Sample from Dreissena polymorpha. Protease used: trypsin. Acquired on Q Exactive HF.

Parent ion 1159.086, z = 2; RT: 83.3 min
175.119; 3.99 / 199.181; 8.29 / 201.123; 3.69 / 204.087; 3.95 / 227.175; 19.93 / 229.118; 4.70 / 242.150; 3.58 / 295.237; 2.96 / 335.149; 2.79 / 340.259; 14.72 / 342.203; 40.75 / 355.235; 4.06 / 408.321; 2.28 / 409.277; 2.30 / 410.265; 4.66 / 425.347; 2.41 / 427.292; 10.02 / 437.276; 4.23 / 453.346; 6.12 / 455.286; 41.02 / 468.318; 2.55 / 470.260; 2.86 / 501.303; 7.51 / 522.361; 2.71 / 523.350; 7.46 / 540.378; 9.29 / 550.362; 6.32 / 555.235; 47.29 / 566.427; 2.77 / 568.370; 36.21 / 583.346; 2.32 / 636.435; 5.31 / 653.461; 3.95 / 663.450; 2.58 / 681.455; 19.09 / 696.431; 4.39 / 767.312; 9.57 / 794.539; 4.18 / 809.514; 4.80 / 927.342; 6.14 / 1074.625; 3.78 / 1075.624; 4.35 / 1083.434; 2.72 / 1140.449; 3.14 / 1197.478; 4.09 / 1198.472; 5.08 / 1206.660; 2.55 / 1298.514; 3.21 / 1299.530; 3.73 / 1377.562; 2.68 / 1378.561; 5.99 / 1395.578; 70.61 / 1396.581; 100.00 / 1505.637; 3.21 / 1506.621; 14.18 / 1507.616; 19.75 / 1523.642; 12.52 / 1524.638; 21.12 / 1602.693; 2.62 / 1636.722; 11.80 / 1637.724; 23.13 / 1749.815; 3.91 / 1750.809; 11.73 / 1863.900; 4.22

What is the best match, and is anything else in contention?
LLDILLLQPTGGGVC(cam)PDGYC(cam)R 99%

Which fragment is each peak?
y1 at 175.119, a2 at 199.181, internal LD-28 at 201.123, b2 at 227.175, internal LD at 229.118, internal LQ at 242.150, y2 at 335.149, internal ILL at 340.259, b3 at 342.203, internal LLQ at 355.235, a4 at 427.292, b4-18 at 437.276, internal ILLL at 453.346, b4 at 455.286, internal LLLQ at 468.318, a5 at 540.378, b5-18 at 550.362, y4 at 555.235, b5 at 568.370, a6 at 653.461, b6-18 at 663.450, b6 at 681.455, y6 at 767.312, b7 at 794.539, y7 at 927.342, y9 at 1083.434, y10 at 1140.449, y11 at 1197.478, y11 13C at 1198.472, y12 at 1298.514, y13-18 at 1377.562, y13-17 at 1378.561, y13 at 1395.578, y13 13C at 1396.581, y14-18 at 1505.637, y14-17 at 1506.621, y14-17 13C at 1507.616, y14 at 1523.642, y14 13C at 1524.638, y15 at 1636.722, y15 13C at 1637.724, y16 at 1749.815

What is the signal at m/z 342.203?
The identity of the m/z 342.203 peak is b3: the first 3 residues (LLD), charge 1+.

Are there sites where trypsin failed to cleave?
Count: 0.

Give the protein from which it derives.
C-type lectin domain-containing protein (DPMN_099163, A0A9D4LFZ7), residues 21 to 41.